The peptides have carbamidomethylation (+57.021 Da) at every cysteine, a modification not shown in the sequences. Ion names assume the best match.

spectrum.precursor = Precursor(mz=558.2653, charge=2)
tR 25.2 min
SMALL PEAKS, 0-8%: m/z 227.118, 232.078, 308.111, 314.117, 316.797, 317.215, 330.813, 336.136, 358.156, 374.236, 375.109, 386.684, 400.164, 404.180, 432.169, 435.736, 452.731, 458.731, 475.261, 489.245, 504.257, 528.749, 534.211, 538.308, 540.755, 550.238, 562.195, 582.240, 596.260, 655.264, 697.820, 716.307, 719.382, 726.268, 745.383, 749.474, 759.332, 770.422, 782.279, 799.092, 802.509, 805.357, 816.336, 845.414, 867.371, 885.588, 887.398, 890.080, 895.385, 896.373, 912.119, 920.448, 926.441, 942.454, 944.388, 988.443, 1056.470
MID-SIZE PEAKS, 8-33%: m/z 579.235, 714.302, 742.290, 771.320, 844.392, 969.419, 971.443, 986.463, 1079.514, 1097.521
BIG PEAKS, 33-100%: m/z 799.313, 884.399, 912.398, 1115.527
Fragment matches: 317.215 [y3 +IGK]; 374.236 [y4 +G]; 844.392 [y7 +CFY]; 432.169 [b3 +RDC]; 579.235 [b4 +F]; 742.290 [b5 +Y]; 799.313 [b6 +G]; 400.164 [b6(2+)]; 912.398 [b7 +I]; 969.419 [b8 +G]; 562.195 [b4-NH3]; 782.279 [b6-NH3]; 895.385 [b7-NH3]; 714.302 [a5]; 771.320 [a6]; 884.399 [a7]; 1115.527 [precursor]
Putative IDs:
- RDCFYGIGK [99%]
Chemical formula: C49H74N14O14S; Calculated mass: 1114.5230 Da; Error: -6.2 ppm; Matched intensity: 63%; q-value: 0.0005; From protein: Putative keratin-associated protein (A0A8K1W198); Position in protein: 40-48

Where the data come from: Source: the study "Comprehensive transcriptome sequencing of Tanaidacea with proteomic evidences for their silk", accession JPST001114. Source species: Zeuxo ezoensis. The proteins had been digested by trypsin. The spectra were recorded on timsTOF Pro.